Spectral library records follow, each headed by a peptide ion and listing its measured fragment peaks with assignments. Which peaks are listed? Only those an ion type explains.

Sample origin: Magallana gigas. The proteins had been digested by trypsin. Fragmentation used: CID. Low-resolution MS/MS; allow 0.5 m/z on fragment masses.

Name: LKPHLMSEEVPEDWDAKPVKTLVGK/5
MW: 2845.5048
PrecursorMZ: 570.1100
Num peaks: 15
448.21 10 y12^3 or a4
517.33 4 y5
533.54 20 b9^2
556.03 17 y15-18^3 or y15-17^3
561.90 100 y15^3
583.11 24 b10^2
589.39 3 b5
671.75 10 y12^2
728.96 8 y13^2
753.62 12 b13^2 or y20^3
793.59 5 y14^2
841.42 3 y8
842.25 42 y15^2
939.58 4 b16^2
1164.66 2 b10
Probability correct: 99%

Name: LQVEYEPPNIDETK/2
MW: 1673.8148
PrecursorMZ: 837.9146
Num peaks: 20
470.30 3 b4
492.32 5 y4
633.31 5 b5
717.36 5 y12^2
744.41 5 b6-18
762.35 37 b6
763.31 2 b6 M+1
816.58 3 y7
895.48 3 y8-18
913.52 100 y8
914.50 7 y8 M+1
1024.52 5 y9-18
1042.54 15 y9
1183.51 6 b10
1205.52 16 y10
1206.68 1 y10 M+1
1334.57 10 y11
1427.59 3 b12
1433.66 12 y12
1528.70 2 b13
Probability correct: 99%